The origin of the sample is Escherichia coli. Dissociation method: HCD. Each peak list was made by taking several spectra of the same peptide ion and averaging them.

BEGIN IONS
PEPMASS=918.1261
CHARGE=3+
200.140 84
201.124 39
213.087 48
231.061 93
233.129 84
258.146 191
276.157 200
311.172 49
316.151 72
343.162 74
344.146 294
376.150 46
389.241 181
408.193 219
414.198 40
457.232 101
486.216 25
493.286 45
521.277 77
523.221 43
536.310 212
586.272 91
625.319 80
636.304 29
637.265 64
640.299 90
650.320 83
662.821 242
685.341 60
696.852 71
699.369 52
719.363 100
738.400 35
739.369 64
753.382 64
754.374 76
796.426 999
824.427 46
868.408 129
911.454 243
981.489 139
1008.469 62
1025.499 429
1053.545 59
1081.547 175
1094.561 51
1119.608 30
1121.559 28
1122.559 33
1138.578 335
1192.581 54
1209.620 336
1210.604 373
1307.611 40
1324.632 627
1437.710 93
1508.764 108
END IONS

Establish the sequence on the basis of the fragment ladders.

For precursor m/z 918.1261 and charge 3+: neutral mass 2751.356 Da.

From a start of water plus a proton (19.018), the y ions read from the C-terminal end:
y2 276.157: +257.139 = a gap that fits E + K, or R + T (order open)
y3 389.241: +113.084 = L/I
y4 536.310: +147.069 = F
y5 699.369: +163.059 = Y
y6 796.426: +97.057 = P
y7 911.454: +115.028 = D
y8 1025.499: +114.045 = N
y9 1138.578: +113.079 = L/I
y10 1209.620: +71.042 = A
The whole peptide (MH+) lies 1542.74 above the last y ion, matching an unread stretch

The b series goes from the N-terminus, and its starting value is a proton (1.007):
b2 231.061: +230.054 = a gap consistent with D + D
b3 344.146: +113.085 = L/I
b4 457.232: +113.086 = L/I
b5 586.272: +129.040 = E
b6 685.341: +99.069 = V

Given the precursor mass, the b ion at 685.341 and the y ion at 1209.620 break bonds that are 858.41 apart: an unread stretch

These steps get as far as <gap 230.054>LLEV<gap 858.41>ALNDPYFL<gap 257.139>, leaving the gaps open. I and L are not distinguished.

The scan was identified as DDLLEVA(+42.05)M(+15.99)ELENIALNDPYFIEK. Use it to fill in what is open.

The gap of 230.054 is DD, calculated 230.054.
The gap of 858.41 is A(+42.05)M(+15.99)ELENI, calculated 858.416.
The gap of 257.139 is EK, calculated 257.138.
Whole peptide: calculated 2751.356 Da, measured 2751.356.

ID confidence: 0.99
Peak assignments:
internal-DP	213.09
b2	231.06
y2-18	258.15
y2	276.16
a3	316.15
internal-LND	343.16
b3	344.15
internal-DPY	376.15
y3	389.24
internal-PYF	408.19
internal-ALND	414.20
b4	457.23
internal-ELEN	486.22
internal-PYFI	521.28
internal-DPYF	523.22
y4	536.31
b5	586.27
internal-PYFIE	650.32
b6	685.34
y5	699.37
y6	796.43
y7	911.45
y8-17	1008.47
y8	1025.50
y9-17	1121.56
y9-17 M+1	1122.56
y9	1138.58
y10-17	1192.58
y10	1209.62
y10 M+1	1210.60